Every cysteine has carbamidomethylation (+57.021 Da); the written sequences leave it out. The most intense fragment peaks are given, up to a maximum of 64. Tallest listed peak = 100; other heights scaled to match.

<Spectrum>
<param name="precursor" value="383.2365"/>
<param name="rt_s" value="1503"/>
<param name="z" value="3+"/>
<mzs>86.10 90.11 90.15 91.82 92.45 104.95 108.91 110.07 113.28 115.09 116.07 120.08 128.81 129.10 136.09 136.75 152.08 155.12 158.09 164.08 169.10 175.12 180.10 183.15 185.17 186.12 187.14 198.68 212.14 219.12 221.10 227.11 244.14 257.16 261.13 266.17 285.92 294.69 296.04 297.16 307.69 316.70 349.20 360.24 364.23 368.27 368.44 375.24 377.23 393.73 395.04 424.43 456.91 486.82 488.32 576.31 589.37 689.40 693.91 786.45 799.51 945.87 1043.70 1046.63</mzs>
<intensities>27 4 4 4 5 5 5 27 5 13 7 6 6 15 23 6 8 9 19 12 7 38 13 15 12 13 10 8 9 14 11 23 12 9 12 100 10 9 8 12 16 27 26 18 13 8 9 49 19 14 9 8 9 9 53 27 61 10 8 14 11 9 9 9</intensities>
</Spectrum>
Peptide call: (+26.02)-HGKPLTLTVR, probability 70% or (+26.02)-HGKPITLTVR, probability 20%
Observed mass: 1146.688 Da
Peak annotations for the first candidate:
| m/z | ion |
|---|---|
| 86.10 | L/I immonium |
| 110.07 | H immonium |
| 136.09 | a1 |
| 158.09 | y1-NH3 |
| 164.08 | b1 |
| 175.12 | y1 |
| 221.10 | b2 |
| 257.16 | y2-NH3 |
| 349.20 | b3 |
| 375.24 | y3 |
| 377.23 | parent-H2O³⁺ |
| 488.32 | y4 |
| 589.37 | y5 |
| 799.51 | y7 |

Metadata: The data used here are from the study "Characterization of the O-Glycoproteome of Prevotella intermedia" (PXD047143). Organism of origin: Prevotella intermedia ATCC 25611 = DSM 20706. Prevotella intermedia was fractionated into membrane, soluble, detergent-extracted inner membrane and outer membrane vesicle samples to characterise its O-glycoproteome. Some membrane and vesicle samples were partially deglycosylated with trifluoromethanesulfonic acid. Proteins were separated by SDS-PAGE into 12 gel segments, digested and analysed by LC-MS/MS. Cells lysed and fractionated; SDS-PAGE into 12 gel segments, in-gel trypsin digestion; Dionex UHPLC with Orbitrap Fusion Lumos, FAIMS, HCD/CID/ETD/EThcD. The sample: strain: ATCC 25611. The peptides result from digestion with trypsin. The instrument was Orbitrap Fusion Lumos.